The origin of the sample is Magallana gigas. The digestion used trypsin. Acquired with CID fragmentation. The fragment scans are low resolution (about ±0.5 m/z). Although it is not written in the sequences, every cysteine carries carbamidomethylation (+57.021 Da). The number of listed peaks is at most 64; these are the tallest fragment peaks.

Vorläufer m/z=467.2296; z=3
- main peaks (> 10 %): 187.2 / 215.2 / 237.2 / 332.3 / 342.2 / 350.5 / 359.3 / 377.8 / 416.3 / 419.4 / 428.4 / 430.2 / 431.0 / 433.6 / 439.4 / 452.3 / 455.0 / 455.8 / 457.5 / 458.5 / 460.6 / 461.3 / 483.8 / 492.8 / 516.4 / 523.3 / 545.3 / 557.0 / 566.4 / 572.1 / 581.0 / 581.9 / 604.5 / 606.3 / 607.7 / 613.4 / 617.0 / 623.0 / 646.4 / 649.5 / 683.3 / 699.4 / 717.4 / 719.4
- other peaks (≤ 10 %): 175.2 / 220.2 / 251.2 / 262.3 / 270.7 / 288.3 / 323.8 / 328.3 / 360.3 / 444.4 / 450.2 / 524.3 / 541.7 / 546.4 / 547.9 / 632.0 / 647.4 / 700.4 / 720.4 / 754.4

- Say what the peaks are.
    175.2 y1
  251.2 b2
  262.3 b6(2+)
  288.3 y2
  342.2 b7(2+)
  359.3 y6(2+)
  377.8 b8(2+)
  416.3 y3
  428.4 b9(2+)
  439.4 y7(2+)
  452.3 b5
  461.3 prec-18(3+)
  492.8 b10(2+)
  523.3 b6
  524.3 b6 M+1
  545.3 y4
  546.4 y4 M+1
  557.0 b11(2+)
  613.4 b12(2+)
  632.0 y12(2+)
  646.4 y5
  647.4 y5 M+1
  683.3 b7
  717.4 y6
  754.4 b8

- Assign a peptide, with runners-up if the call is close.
  HIGSGACATEQLR (prob. 99%)

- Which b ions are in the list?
  b2, b5, b6, b7, b8, b9, b10, b11 and b12.

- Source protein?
  F-box/LRR-repeat protein 2 (A0A8W8NN72), residues 356 to 368; number of other genes with the same peptide: 3.

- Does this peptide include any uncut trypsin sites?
  No missed cleavages.

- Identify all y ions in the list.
  y1, y2, y3, y4, y5, y6, y7 and y12.